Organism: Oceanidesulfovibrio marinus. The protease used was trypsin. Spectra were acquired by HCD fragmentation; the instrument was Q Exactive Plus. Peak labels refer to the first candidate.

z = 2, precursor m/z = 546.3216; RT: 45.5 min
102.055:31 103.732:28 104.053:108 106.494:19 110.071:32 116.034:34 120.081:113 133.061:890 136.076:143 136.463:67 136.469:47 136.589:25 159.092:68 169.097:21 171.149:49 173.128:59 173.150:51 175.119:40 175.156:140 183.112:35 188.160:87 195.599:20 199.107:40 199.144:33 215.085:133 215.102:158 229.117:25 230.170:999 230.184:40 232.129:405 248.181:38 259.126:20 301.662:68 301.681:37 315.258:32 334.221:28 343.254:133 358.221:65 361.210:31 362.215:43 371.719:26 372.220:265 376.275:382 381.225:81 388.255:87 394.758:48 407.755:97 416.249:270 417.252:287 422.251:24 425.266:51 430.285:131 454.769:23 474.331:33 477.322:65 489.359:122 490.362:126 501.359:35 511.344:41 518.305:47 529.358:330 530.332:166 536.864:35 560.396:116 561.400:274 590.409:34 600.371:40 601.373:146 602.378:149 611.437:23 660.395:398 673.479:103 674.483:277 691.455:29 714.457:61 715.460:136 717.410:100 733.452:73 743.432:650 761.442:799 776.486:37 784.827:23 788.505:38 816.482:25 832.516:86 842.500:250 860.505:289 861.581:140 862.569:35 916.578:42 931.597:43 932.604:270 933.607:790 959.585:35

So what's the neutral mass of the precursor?
Using (m/z − 1.00728) × 2, the mass is 1090.629 Da.

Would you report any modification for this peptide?
Yep: a TMT 6/10/11-plex tag on the N-terminus.

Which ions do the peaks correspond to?
133.061 [y1]; 232.129 [y2]; 343.254 [b1]; 430.285 [b2]; 529.358 [b3]; 660.395 [b4]; 761.442 [b5]; 860.505 [b6]; 959.585 [b7]; 116.034 [y1-NH3]; 215.102 [y2-NH3]; 511.344 [b3-H2O]; 743.432 [b5-H2O]; 842.500 [b6-H2O]; 315.258 [a1]; 501.359 [a3]; 733.452 [a5]; 832.516 [a6]; 104.053 [imm(M)]; 230.170 [cleaved tag]

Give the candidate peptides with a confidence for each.
1) [TMT6plex]-LSVMTVVN (confidence 99%)